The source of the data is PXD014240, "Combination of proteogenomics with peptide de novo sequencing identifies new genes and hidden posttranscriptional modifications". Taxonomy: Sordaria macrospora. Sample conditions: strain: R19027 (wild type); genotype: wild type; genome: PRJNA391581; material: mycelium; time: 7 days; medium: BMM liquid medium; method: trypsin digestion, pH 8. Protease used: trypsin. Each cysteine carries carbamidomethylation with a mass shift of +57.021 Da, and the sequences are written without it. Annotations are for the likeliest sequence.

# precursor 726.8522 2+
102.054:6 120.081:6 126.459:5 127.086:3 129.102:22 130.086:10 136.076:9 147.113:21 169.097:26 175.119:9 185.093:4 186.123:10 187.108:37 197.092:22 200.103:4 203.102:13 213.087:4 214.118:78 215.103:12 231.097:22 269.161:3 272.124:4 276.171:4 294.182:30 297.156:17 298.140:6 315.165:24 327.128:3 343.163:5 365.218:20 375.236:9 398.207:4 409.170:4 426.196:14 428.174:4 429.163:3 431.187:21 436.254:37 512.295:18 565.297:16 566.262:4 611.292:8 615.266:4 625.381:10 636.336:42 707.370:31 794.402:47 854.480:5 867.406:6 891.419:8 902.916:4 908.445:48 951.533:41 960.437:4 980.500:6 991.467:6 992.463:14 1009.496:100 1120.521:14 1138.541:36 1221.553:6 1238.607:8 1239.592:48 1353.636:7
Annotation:
y1: 147.113
y2: 294.182
y3: 365.218
y4: 436.254
y5: 565.297
y6: 636.336
y7: 707.370
y8: 794.402
y9: 908.445
y10: 1009.496
y11: 1138.541
y12: 1239.592
y13: 1353.636
b2: 214.118
b3: 315.165
y1-H2O: 129.102
y1-NH3: 130.086
y2-H2O: 276.171
y9-NH3: 891.419
y10-NH3: 992.463
y11-H2O: 1120.521
y12-H2O 2+: 611.292
b2-NH3: 197.092
b3-H2O: 297.156
b3-NH3: 298.140
b4-H2O: 426.196
a2: 186.123
internal TE-CO: 203.102
internal TE-H2O: 213.087
internal TE: 231.097
internal AAEA: 343.163
imm(E): 102.054
imm(F): 120.081
Peptide: VNTETNSAAEAAFK
ID confidence: 0.99
Other contenders: n/a
Modified residues: none
Theoretical neutral mass: 1451.6892 Da
Mass error: +0.4 ppm
Explained intensity: 73%
Cleavages seen: 13 of 13
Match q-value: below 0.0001
From protein: N-acetyltransferase domain-containing protein (SMACR_01004, A0A8S8ZUY0)
Position in protein: 146-159
Species: Sordaria macrospora
Order not shown by the fragments: none
Probable co-eluting peptide: DVGDDPTQIHTVR (2+), giving y1 175.119, b2 215.103, b3 272.124, y3 375.236, y4 512.295, y5 625.381, y7 854.480, y8 951.533, y11 1238.607